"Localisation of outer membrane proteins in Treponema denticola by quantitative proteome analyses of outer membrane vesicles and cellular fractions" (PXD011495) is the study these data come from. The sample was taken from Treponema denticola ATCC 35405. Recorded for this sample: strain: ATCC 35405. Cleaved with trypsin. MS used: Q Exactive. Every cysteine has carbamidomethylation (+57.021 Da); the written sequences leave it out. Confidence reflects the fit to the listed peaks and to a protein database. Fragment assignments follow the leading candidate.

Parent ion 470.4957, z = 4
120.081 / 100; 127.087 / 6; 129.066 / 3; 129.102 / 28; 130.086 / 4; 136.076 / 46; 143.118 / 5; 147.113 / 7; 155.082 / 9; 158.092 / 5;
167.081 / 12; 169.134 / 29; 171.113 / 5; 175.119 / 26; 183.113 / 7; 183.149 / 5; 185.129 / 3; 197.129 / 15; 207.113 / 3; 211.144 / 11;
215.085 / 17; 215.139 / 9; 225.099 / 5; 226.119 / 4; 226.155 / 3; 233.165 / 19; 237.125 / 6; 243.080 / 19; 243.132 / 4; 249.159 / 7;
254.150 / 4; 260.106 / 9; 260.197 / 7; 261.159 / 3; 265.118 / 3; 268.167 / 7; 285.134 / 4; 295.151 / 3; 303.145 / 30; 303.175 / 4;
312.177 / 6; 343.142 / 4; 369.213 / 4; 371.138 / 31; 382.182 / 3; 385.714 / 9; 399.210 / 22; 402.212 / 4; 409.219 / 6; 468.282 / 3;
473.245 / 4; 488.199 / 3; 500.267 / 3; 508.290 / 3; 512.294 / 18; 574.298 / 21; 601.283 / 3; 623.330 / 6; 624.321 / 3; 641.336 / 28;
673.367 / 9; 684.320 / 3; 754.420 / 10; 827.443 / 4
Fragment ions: 120.081 Imm-F, 136.076 Imm-Y, 158.092 y1-NH3, 175.119 y1, 197.129 internal-LT-H2O, 215.139 internal-LT, 225.099 internal-SH, 233.165 a2, 237.125 internal-TY-CO, 243.132 internal-EL, 261.159 b2, 265.118 internal-TY, 295.151 y2-NH3, 312.177 y2, 382.182 y3-NH3, 399.210 y3, 488.199 internal-DDKE, 512.294 y4, 623.330 y5-H2O, 641.336 y5, 754.420 y6
Possible identities:
1. FLDDKELTYIEISHR [99%]
Mods: none
Formula: C85H131N21O27
Theoretical neutral mass: 1877.9523 Da
Share of listed intensity explained: 48%
Cleavages seen: 7 of 14
From protein: ABC transporter, ATP-binding/permease protein (TDE_0373, Q73QS0)
Taxon: Treponema denticola